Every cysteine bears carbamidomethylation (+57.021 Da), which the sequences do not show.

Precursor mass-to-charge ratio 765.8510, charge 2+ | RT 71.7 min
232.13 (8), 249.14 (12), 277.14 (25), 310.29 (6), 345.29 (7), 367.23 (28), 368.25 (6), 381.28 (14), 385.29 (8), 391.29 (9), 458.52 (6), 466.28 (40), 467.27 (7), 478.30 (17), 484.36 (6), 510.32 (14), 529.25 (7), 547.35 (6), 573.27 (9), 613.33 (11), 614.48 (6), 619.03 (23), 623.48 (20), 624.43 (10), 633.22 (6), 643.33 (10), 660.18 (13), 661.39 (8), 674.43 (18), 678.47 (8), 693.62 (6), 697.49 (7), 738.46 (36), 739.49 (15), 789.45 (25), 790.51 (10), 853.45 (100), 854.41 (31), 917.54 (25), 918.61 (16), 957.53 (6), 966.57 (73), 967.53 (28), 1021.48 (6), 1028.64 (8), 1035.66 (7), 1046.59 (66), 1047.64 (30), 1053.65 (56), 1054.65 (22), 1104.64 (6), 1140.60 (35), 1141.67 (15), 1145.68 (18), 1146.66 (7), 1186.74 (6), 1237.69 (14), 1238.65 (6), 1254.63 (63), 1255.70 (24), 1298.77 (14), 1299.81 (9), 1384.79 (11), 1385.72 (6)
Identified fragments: 249.14 (a2), 277.14 (b2), 310.29 (y2), 381.28 (y3), 391.29 (b3), 478.30 (b4), 510.32 (y4), 547.35 (b5-H2O), 619.03 (y11-H2O++), 623.48 (y5), 624.43 (y5 isotope), 678.47 (b6), 738.46 (y6), 739.49 (y6 isotope), 853.45 (y7), 854.41 (y7 isotope), 966.57 (y8), 967.53 (y8 isotope), 1021.48 (b9), 1035.66 (y9-H2O), 1053.65 (y9), 1054.65 (y9 isotope), 1140.60 (y10), 1141.67 (y10 isotope), 1237.69 (y11-NH3), 1238.65 (y11-NH3 isotope), 1254.63 (y11), 1255.70 (y11 isotope), 1384.79 (b12), 1385.72 (b12 isotope)
Proposed peptide: FENSSLDDLEAYK - almost certain
Modified residues: none; Intensity explained: 61%; Backbone bonds with an ion: 11 of 12; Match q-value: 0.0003; From protein: Arginine--tRNA ligase (argS, Q602D8); Protein's organism: Mesomycoplasma hyopneumoniae; Stretches of unproven order: F1-E2

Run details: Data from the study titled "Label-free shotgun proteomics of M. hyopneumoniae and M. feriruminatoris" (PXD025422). The study's record names Mesomycoplasma hyopneumoniae 232 and Mycoplasma feriruminatoris. Sample conditions: strain: 232; material: cells; medium: Hayflick medium without glucose with 0.5% sodium pyruvate; time: 48 h growth. The sample was digested using trypsin. Mass spectrometer LTQ Orbitrap Velos, fragmentation CID. Fragment masses are of low resolution, good to about 0.5 m/z.